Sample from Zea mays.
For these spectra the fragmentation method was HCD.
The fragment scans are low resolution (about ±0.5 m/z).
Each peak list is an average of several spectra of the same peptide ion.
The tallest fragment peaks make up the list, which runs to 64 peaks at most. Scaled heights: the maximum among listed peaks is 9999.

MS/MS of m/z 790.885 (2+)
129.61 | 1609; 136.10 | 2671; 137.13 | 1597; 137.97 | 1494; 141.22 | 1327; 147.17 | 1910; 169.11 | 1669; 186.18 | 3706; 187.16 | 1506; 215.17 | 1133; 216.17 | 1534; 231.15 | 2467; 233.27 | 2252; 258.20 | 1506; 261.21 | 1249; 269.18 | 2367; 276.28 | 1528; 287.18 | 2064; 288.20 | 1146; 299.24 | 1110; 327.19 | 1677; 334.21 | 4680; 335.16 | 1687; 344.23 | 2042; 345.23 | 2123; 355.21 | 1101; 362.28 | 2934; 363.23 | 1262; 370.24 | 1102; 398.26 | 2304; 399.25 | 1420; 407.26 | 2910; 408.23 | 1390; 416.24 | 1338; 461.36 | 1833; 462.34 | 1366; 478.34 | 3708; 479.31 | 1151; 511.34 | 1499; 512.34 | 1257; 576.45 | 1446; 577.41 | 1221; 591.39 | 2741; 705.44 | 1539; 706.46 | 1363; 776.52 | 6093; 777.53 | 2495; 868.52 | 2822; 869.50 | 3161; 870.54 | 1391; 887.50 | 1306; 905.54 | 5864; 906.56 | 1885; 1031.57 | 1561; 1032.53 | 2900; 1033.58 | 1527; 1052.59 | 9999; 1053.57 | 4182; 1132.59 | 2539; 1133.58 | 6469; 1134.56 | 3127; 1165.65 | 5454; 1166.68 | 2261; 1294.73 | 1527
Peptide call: ANTELFEGQLAMEK, almost certain, 99%
Molecular formula: C68H109N17O24S
Calculated monoisotopic mass: 1579.7552 Da
Intensity explained: 48%
Order not fixed by the main ion series: A1-N2, G8-Q9
Interpreted peaks:
129.61 | 1609 <?>; 136.10 | 2671 <?>; 137.13 | 1597 <?>; 137.97 | 1494 <?>; 141.22 | 1327 <?>; 147.17 | 1910 <y1>; 169.11 | 1669 <b2-17>; 186.18 | 3706 <b2>; 187.16 | 1506 <?>; 215.17 | 1133 <?>; 216.17 | 1534 <?>; 231.15 | 2467 <?>; 233.27 | 2252 <?>; 258.20 | 1506 <y2-18>; 261.21 | 1249 <?>; 269.18 | 2367 <b3-18>; 276.28 | 1528 <y2>; 287.18 | 2064 <b3>; 288.20 | 1146 <?>; 299.24 | 1110 <?>; 327.19 | 1677 <?>; 334.21 | 4680 <?>; 335.16 | 1687 <?>; 344.23 | 2042 <?>; 345.23 | 2123 <?>; 355.21 | 1101 <?>; 362.28 | 2934 <?>; 363.23 | 1262 <?>; 370.24 | 1102 <?>; 398.26 | 2304 <b4-18>; 399.25 | 1420 <?>; 407.26 | 2910 <y3>; 408.23 | 1390 <?>; 416.24 | 1338 <b4>; 461.36 | 1833 <?>; 462.34 | 1366 <?>; 478.34 | 3708 <y4>; 479.31 | 1151 <y4 iso1>; 511.34 | 1499 <b5-18>; 512.34 | 1257 <?>; 576.45 | 1446 <?>; 577.41 | 1221 <?>; 591.39 | 2741 <y5>; 705.44 | 1539 <?>; 706.46 | 1363 <?>; 776.52 | 6093 <y7>; 777.53 | 2495 <y7 iso1>; 868.52 | 2822 <?>; 869.50 | 3161 <?>; 870.54 | 1391 <?>; 887.50 | 1306 <y8-18>; 905.54 | 5864 <y8>; 906.56 | 1885 <y8 iso1>; 1031.57 | 1561 <?>; 1032.53 | 2900 <?>; 1033.58 | 1527 <?>; 1052.59 | 9999 <y9>; 1053.57 | 4182 <y9 iso1>; 1132.59 | 2539 <?>; 1133.58 | 6469 <?>; 1134.56 | 3127 <?>; 1165.65 | 5454 <y10>; 1166.68 | 2261 <y10 iso1>; 1294.73 | 1527 <y11>